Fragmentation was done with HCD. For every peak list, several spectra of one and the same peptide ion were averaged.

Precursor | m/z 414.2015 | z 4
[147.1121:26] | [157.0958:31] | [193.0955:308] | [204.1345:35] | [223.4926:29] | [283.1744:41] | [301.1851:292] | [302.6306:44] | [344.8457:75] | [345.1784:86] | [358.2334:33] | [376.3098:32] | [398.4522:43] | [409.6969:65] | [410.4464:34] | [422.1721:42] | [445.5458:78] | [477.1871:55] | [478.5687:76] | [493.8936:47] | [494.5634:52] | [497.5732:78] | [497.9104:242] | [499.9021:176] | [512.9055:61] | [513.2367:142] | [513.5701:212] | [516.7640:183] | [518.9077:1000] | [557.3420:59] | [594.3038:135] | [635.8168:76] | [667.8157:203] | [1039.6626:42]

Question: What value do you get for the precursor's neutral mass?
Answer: By the relation M = (m/z − 1.00728) × 4, M is 1652.777 Da.

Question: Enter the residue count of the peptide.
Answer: Peptide length = 13 residues.

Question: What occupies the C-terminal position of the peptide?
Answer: K, that is, lysine.

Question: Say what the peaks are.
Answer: y1 +K 147.1121, y2 +G 204.1345, y3 +P 301.1851, y9^2+ 594.3038, y10^2+ +M(ox) 667.8157, y10^3+ 445.5458, y11^3+ +Y 499.9021, y12^3+ +G 518.9077, b2 +VG 157.0958, b5^2+ +YM(ox)H 302.6306, y3-18 283.1744, y10-64^2+ 635.8168, precursor-18^4+ 409.6969

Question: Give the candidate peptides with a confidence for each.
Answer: VGYM(ox)HWYQQK(ox)PGK
Estimated probability: 90%

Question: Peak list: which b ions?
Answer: b2 and b5.

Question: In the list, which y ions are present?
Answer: y1, y2, y3, y9, y10, y11 and y12.

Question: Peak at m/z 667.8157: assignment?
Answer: That peak, m/z 667.8157, is y10^2+: the last 10 residues (MHWYQQKPGK), charge 2+.

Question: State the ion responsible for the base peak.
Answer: m/z 518.9077: y12^3+, the last 12 residues (GYMHWYQQKPGK), charge 3+.